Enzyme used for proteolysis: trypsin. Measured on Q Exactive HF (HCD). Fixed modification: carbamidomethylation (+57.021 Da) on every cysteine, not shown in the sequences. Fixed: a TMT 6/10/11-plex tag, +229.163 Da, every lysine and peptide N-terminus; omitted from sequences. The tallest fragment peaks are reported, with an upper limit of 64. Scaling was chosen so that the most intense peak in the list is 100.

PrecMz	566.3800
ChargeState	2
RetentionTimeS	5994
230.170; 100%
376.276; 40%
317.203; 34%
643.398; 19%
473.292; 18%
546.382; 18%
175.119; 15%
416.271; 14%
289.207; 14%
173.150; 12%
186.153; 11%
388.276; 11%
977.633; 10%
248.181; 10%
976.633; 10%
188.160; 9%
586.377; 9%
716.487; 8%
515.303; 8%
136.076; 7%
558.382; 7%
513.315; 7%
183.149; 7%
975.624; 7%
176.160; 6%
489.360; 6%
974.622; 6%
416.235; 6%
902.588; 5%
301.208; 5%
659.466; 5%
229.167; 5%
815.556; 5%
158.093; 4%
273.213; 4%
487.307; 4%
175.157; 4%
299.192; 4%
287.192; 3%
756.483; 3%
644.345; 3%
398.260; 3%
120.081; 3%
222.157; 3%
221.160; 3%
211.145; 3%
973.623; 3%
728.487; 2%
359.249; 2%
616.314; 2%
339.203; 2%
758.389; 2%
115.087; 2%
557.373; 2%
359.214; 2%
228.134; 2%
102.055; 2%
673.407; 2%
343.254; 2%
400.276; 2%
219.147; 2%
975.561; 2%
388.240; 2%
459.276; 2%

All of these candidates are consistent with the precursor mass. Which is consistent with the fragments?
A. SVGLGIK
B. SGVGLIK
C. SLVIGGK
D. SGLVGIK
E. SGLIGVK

SVGLGIK, option A.

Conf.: 0.99
Assignments:
int GLG: 228.13
tag ion: 230.17
a1: 289.21
b1: 317.20
y1-17: 359.25
y1: 376.28
a2: 388.28
b2-18: 398.26
b2: 416.27
b3: 473.29
y2: 489.36
y3: 546.38
p-18(2+): 557.37
a4: 558.38
b4: 586.38
b5: 643.40
y4: 659.47
y5: 716.49
a6: 728.49
b6: 756.48
y6: 815.56